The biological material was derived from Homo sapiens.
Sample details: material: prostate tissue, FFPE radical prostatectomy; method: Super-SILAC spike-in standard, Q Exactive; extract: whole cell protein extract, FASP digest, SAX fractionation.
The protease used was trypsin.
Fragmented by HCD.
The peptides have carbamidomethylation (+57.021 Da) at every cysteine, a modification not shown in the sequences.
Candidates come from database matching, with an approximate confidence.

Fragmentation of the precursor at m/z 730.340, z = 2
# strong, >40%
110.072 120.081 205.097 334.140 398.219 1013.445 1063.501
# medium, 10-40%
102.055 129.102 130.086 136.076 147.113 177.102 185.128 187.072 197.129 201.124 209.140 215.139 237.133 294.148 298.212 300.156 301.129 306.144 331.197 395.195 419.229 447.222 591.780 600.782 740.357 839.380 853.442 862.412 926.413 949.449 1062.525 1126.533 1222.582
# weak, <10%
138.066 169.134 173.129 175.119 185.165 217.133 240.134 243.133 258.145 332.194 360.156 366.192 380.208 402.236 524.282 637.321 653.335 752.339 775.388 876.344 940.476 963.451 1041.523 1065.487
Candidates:
1. FGEISSSDEITM[Oxidation]K (high)
Modifications: oxidation on M12
Elemental formula: C61H98N14O25S
Intensity explained: 49%
Order not fixed by the main ion series: F1-G2, S7-D8, E9-I10
Annotation: immonium E at 102.055 | immonium F at 120.081 | y(1)-H2O at 129.102 | y(1)-NH3 at 130.086 | y(1) at 147.113 | a(2) at 177.102 | b(2) at 205.097 | y(2) at 294.148 | internal GEI at 300.156 | a(3) at 306.144 | y(3)-CH4SO at 331.197 | b(3) at 334.140 | y(3) at 395.195 | a(4) at 419.229 | b(4) at 447.222 | y(5) at 637.321 | y(7)-CH4SO at 775.388 | y(7) at 839.380 | y(8)-CH4SO at 862.412 | y(8) at 926.413 | y(9)-CH4SO at 949.449 | y(9) at 1013.445 | y(10)-CH4SO at 1062.525 | y(10) at 1126.533